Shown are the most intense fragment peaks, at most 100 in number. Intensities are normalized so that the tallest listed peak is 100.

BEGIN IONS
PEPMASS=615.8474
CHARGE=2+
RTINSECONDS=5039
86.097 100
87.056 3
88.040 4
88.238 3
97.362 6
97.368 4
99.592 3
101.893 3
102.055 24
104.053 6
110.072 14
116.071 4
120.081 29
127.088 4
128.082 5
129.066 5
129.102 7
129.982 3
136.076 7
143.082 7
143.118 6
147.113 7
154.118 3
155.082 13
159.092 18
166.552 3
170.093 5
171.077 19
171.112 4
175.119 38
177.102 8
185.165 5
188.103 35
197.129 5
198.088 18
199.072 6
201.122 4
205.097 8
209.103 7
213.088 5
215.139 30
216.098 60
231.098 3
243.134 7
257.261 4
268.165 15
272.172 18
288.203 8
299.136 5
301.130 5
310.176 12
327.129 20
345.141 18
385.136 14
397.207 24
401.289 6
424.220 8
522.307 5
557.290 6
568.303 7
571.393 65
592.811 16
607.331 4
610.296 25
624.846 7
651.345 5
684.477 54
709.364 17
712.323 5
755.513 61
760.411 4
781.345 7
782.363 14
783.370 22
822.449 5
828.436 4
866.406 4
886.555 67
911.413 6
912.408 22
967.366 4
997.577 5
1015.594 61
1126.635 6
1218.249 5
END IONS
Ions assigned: 175.119 (y1), 288.203 (y2), 401.289 (y3), 571.393 (y5), 684.477 (y6), 755.513 (y7), 886.555 (y8), 1015.594 (y9), 216.098 (b2), 345.141 (b3), 997.577 (y9-H2O), 198.088 (b2-H2O), 199.072 (b2-NH3), 327.129 (b3-H2O), 87.056 (a1), 188.103 (a2), 607.331 (prec-NH3++), 143.118 (int LG-CO), 171.112 (int LG), 213.088 (int TE-H2O), 231.098 (int TE), 86.097 (imm L/I), 102.055 (imm E), 104.053 (imm M)
Rank 1: NTEMALGLILR (confidence 99%)
Monoisotopic mass: 1229.6802 Da
Mass error: +0.0 ppm
Cleavages seen: 8 of 10
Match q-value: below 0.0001
From protein: Glycosyl transferase, group 1 (Pden_2773, A1B5R3)
Taxon: Paracoccus denitrificans
Measured neutral mass: 1229.680 Da
Further peaks fit a co-eluting peptide: ELPGLEPDGDLVWNYK, 3+, precursor 615.64. Ions: 147.113 (y1), 243.134 (b2), 310.176 (y2), 397.207 (b4), 424.220 (y3), 610.296 (y4), 709.364 (y5), 822.449 (y6)

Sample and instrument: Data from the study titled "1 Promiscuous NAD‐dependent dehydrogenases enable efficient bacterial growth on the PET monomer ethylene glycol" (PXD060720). The analysed material came from Paracoccus denitrificans SD1. Recorded for this sample: material: cells. The proteins underwent trypsin digestion. Mass spectrometer Orbitrap Exploris 480, fragmentation HCD.